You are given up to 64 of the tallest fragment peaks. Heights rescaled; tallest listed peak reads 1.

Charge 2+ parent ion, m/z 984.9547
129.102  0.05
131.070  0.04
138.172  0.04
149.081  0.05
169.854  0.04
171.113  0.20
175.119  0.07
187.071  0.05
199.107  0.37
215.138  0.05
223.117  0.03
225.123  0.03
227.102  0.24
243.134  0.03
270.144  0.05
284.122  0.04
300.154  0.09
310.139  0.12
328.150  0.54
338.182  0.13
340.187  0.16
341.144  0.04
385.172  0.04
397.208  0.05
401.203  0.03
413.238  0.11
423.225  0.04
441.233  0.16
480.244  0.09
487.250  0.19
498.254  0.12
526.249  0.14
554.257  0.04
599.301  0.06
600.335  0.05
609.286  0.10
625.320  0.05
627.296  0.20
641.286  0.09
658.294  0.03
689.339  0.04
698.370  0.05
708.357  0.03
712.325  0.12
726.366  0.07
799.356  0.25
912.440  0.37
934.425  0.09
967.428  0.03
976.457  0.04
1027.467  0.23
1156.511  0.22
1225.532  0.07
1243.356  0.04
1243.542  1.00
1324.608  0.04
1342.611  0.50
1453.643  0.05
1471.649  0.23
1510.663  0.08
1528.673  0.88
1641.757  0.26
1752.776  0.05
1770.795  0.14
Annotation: 175.119: y1, 338.182: y2, 554.257: y4, 641.286: y5, 712.325: y6, 799.356: y7, 912.440: y8, 1027.467: y9, 1156.511: y10, 1243.542: y11, 1342.611: y12, 1471.649: y13, 1528.673: y14, 1641.757: y15, 1770.795: y16, 934.425: y17^2+, 199.107: b2, 328.150: b3, 441.233: b4, 498.254: b5, 627.296: b6, 726.366: b7, 1225.532: y11-H2O, 1324.608: y12-H2O, 1453.643: y13-H2O, 1510.663: y14-H2O, 1752.776: y16-H2O, 310.139: b3-H2O, 423.225: b4-H2O, 480.244: b5-H2O, 609.286: b6-H2O, 708.357: b7-H2O, 171.113: a2, 300.154: a3, 413.238: a4, 599.301: a6, 698.370: a7, 187.071: internal GE, 215.138: internal EL-CO, 225.123: internal EL-H2O, 227.102: internal PE, 243.134: internal EL, 340.187: internal PEL, 397.208: internal PELG, 526.249: internal PELGE, 625.320: internal PELGEV
Ranking:
  TPELGEVSEDLSASSEYR	very strong, 99%
Elemental formula: C82H129N21O35
Calculated mass: 1967.8960 Da
Error: -0.6 ppm
Matched intensity: 90%
Backbone bonds with an ion: 16 of 17
From protein: C2H2-type domain-containing protein (AXG93_2294s1380, A0A176WEI8)
Measured neutral mass: 1967.895 Da
Residues the ladder does not order: S15-E16

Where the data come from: Sample source (organism): Marchantia polymorpha. The peptides come from proteins digested with trypsin. Acquisition: HCD on Orbitrap Exploris 480.